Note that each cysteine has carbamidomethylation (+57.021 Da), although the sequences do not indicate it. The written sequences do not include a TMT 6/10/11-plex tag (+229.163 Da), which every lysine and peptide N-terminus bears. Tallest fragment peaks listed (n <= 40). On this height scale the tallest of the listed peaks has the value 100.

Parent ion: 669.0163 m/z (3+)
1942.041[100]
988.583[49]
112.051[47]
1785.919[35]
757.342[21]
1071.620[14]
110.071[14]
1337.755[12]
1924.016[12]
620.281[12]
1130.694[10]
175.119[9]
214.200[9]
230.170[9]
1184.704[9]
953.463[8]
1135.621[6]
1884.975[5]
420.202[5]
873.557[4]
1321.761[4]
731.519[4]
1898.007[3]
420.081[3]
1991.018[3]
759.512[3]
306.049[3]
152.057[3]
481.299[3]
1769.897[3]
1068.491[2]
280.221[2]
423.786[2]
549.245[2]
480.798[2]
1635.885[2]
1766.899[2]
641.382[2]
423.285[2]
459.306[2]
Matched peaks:
110.071 immonium H
175.119 y1
230.170 whole tag
420.202 y3
549.245 y4
620.281 y5
731.519 a3
757.342 y6
759.512 b3
873.557 b4
953.463 y8-CH4SO
988.583 b5
1068.491 y9-CH4SO
1071.620 b6-CH4SO
1135.621 b6
1184.704 b7-CH4SO
1321.761 b8-CH4SO
1635.885 b11-CH4SO
Best candidate: KTANDM(+15.99)IHAENMR (secure)
Mods: oxidation on M6
Theoretical neutral mass: 2004.0287 Da
Cleavages seen: 9 of 12
Source protein: Moesin (MSN, P26038)
Position in protein: 538-550
Observed mass: 2004.027 Da

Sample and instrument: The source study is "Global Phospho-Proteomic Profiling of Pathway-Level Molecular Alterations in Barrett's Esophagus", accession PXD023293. The sample derives from Homo sapiens. Sample details: material: esophageal biopsy; multiplexed: Barrett's esophagus, paired adjacent normal and non-Barrett's control biopsies. Proteins were digested with trypsin. Instrument for these spectra: Q Exactive HF-X. These are deconvoluted peaks, so an ion of higher charge, the precursor included, can appear at its 1+ m/z.